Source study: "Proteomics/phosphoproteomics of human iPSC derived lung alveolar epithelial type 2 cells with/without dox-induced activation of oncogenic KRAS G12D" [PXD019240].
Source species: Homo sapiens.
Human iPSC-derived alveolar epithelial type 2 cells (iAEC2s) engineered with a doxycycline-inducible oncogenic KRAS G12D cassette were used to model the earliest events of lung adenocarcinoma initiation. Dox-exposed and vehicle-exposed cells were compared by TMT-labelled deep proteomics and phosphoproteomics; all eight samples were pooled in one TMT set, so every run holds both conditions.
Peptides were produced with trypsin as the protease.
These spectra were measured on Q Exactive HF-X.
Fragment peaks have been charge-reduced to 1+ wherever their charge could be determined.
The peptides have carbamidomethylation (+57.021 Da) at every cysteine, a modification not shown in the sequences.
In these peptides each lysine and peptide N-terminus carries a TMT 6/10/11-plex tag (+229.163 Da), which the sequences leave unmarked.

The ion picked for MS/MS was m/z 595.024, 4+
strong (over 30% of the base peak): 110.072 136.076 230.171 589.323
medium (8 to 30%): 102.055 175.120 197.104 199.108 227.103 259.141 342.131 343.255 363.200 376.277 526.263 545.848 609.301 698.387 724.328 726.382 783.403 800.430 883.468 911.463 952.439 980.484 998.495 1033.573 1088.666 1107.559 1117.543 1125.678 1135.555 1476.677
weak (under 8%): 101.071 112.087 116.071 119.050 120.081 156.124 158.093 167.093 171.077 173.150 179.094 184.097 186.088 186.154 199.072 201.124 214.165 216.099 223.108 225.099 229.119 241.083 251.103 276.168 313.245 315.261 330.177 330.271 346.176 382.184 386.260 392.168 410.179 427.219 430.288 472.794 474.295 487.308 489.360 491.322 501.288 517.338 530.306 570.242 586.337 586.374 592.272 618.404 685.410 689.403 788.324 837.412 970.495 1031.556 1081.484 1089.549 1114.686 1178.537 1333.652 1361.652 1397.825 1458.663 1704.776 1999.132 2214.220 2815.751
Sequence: LMDHGQSHPEDIDM(ox)YSTR (high)
Modifications: oxidation on M14
Chemical formula: C96[13C]4H154N27[15N]O35S2
Monoisotopic mass: 2376.0677 Da
Matched intensity: 76%
Protein: MICOS complex subunit MIC27 (APOOL, Q6UXV4)
Observed mass: 2376.067 Da
Residues whose order the peaks leave open: P9-E10
Peak annotations: 101.071 immonium Q, 102.055 immonium E, 110.072 immonium H, 112.087 immonium R-NH3, 136.076 immonium Y, 158.093 y1-NH3, 175.120 y1, 186.088 internal GQ, 197.104 internal SH-CO, 199.108 internal PE-CO, 201.124 internal DI-CO, 216.099 internal QS, 223.108 internal YS-CO, 225.099 internal SH, 227.103 internal PE, 229.119 internal DI, 230.171 whole tag, 251.103 internal YS, 259.141 y2-NH3, 276.168 y2, 315.261 a1, 342.131 internal PED, 343.255 b1, 346.176 y3-NH3, 363.200 y3, 410.179 internal HGQS, 474.295 b2, 526.263 y4, 570.242 internal PEDID, 589.323 b3, 609.301 y5-CH4SO, 698.387 a4, 724.328 y6-CH4SO, 726.382 b4, 783.403 b5, 788.324 y6, 837.412 y7-CH4SO, 883.468 a6, 911.463 b6, 952.439 y8-CH4SO, 970.495 a7, 980.484 b7-H2O, 998.495 b7, 1081.484 y9-CH4SO, 1107.559 a8, 1117.543 b8-H2O, 1135.555 b8, 1178.537 y10-CH4SO, 1333.652 a10, 1361.652 b10, 1458.663 b11-H2O, 1476.677 b11, 1704.776 b13